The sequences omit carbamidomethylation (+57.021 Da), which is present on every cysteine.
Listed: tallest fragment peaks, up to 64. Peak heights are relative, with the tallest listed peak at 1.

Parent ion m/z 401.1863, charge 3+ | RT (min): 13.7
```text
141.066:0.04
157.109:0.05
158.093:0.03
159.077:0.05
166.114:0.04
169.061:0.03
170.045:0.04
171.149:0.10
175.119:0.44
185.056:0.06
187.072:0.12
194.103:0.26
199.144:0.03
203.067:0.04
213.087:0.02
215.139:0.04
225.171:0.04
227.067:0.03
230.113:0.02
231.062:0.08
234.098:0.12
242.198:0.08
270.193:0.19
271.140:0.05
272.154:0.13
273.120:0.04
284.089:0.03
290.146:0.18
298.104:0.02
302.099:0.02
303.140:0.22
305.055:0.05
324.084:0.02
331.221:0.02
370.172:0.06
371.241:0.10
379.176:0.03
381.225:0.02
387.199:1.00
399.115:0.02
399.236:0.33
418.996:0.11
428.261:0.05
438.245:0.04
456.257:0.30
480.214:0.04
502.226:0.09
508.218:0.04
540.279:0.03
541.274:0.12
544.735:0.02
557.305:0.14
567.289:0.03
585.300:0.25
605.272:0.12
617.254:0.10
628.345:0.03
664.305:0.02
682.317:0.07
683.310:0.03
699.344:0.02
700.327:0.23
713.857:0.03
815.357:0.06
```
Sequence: RLEGEDDPDR, 99%
PTMs: none
Elemental formula: C47H76N16O21
Error: -0.0 ppm
Matched intensity: 72%
Order not shown by the fragments: R1-L2
Explained peaks: 157.109 -> y1-H2O; 158.093 -> y1-NH3; 159.077 -> int(EG-CO); 169.061 -> int(EG-H2O); 175.119 -> y1; 187.072 -> int(EG); 194.103 -> y3²⁺; 203.067 -> int(DD-CO); 213.087 -> int(DP); 231.062 -> int(DD); 242.198 -> a2; 270.193 -> b2; 273.120 -> y2-NH3; 284.089 -> int(GED-H2O); 290.146 -> y2; 302.099 -> int(GED); 370.172 -> y3-NH3; 371.241 -> a3; 381.225 -> b3-H2O; 387.199 -> y3; 399.236 -> b3; 428.261 -> a4; 438.245 -> b4-H2O; 456.257 -> b4; 502.226 -> y4; 557.305 -> a5; 567.289 -> b5-H2O; 585.300 -> b5; 617.254 -> y5; 682.317 -> b6-H2O; 700.327 -> b6; 815.357 -> b7

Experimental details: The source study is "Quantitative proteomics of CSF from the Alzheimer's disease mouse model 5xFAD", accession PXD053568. This sample is of Mus musculus origin. Conditions of this sample: material: cerebrospinal fluid. Proteins were subjected to digestion with trypsin. Instrument: Q Exactive HF, HCD.